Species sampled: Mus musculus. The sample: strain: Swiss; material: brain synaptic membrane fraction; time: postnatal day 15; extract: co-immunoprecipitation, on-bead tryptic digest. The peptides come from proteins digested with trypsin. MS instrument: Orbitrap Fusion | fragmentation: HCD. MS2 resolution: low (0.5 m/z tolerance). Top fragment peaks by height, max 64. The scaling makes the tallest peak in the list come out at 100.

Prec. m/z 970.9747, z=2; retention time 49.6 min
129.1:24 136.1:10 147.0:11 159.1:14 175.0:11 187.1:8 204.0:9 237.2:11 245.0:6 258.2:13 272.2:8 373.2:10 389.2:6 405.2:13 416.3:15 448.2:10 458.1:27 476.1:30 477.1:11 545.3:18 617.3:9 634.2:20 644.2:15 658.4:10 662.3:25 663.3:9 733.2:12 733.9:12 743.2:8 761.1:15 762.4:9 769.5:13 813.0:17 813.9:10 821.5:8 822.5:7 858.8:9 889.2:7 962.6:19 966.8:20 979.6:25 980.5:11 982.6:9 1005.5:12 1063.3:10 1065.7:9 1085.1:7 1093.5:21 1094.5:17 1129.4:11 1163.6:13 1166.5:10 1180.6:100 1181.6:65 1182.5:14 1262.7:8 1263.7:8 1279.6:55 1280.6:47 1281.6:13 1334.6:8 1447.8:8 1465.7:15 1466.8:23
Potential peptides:
1) SSDDAWVSNGTYLELRK 0.99
Modified residues: none; Theoretical neutral mass: 1939.9276 Da; Precursor error: +3.7 ppm; Intensity explained: 68%; Backbone bonds with an ion: 11 of 16; Species: Mus musculus; Observed mass: 1939.935 Da
What each peak is:
m/z 129.1: y1-H2O
m/z 136.1: Y immonium
m/z 147.0: y1 or a2
m/z 159.1: W immonium
m/z 175.0: b2
m/z 272.2: b3-H2O
m/z 405.2: b4
m/z 416.3: y3
m/z 448.2: a5
m/z 458.1: b5-H2O
m/z 476.1: b5
m/z 477.1: b5+i
m/z 545.3: y4
m/z 634.2: a6
m/z 644.2: b6-H2O
m/z 658.4: y5
m/z 662.3: b6
m/z 663.3: b6+i
m/z 743.2: b7-H2O
m/z 761.1: b7
m/z 821.5: y6
m/z 979.6: y8
m/z 980.5: y8+i
m/z 1093.5: y9
m/z 1094.5: y9+i
m/z 1163.6: y10-NH3
m/z 1180.6: y10
m/z 1181.6: y10+i
m/z 1262.7: y11-NH3
m/z 1263.7: y11-NH3+i
m/z 1279.6: y11
m/z 1280.6: y11+i
m/z 1447.8: y12-H2O
m/z 1465.7: y12